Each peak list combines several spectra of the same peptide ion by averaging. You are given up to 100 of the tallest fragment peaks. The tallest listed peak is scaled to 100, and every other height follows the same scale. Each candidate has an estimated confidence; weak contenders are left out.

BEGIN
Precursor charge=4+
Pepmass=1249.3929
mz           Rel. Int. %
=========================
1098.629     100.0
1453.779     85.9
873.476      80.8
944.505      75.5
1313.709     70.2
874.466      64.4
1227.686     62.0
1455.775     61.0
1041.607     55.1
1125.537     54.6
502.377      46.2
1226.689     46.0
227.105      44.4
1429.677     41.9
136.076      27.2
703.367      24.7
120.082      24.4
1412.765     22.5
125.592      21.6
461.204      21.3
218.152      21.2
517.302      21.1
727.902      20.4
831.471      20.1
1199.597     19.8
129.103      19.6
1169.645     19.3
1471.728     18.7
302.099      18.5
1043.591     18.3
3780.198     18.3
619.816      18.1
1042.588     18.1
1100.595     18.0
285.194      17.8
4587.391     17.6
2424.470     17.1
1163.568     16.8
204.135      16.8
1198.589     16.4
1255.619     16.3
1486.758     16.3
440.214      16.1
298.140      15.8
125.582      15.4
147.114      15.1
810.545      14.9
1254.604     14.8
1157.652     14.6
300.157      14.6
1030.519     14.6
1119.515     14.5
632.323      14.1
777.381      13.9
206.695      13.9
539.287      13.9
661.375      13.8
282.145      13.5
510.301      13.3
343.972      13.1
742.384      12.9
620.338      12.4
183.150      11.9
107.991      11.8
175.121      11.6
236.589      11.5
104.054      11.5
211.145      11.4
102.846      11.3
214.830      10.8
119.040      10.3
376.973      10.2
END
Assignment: IPDNISDDLAAIFDPFGNAVHTALSFDLVGEDVLVSGAGPIGIMAAAVAK, probability 90%
Modifications: none
Monoisotopic mass: 4993.5423 Da
Explained intensity: 35%
Backbone bonds with an ion: 14 of 49
Protein: L-threonine 3-dehydrogenase (tdh, P07913)
Protein positions: 135-184
Stretches of unproven order: I1-P2, D3-N4, I5-A11, I12-L24, S25-L34, P40-I41, G42-I43, M44-V48
Labelled peaks: M immonium at 104.054, F immonium at 120.082, y1-H2O at 129.103, y1 at 147.114, a2 at 183.150, b2 at 211.145, y2 at 218.152, int. DLA at 300.157, int. GED at 302.099, b4 at 440.214, y7 at 661.375, y9 at 831.471, y11 at 1041.607, y12 at 1098.629, b11 at 1125.537, y13 at 1169.645, y14 at 1226.689, y14 M+1 at 1227.686, b24++ at 1254.604, y15 at 1313.709, y16 at 1412.765

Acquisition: The sample was sourced from Escherichia coli. Fragmentation used: HCD.